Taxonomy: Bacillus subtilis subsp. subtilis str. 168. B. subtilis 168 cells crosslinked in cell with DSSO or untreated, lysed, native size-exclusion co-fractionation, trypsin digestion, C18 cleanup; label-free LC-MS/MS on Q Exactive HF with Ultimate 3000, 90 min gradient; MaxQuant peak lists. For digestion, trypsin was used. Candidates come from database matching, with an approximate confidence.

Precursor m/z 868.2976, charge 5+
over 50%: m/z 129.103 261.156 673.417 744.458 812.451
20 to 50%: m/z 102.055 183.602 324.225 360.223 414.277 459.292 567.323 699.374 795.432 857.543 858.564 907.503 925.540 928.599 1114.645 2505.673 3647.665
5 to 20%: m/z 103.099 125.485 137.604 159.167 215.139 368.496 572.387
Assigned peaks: 261.156 is y2, 360.223 is y3, 459.292 is y4, 572.387 is y5, 673.417 is y6, 744.458 is y7, 857.543 is y8, 928.599 is y9, 1114.645 is y11, 215.139 is b2, 699.374 is b6, 812.451 is b7, 925.540 is b8, 129.103 is y1-H2O, 795.432 is b7-NH3, 324.225 is internal ILP, 102.055 is imm(E)
Top hit: ITNIQEILPVLEQVVQQGKPLLLIAEDVEGEALATLVVNK
Est. probability: 90%
Modified residues: none
Molecular formula: C196H334N48O61
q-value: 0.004
Observed mass: 4336.452 Da
Order not fixed by the main ion series: I1-T2, N3-E6, P9-E29, G30-E31, N39-K40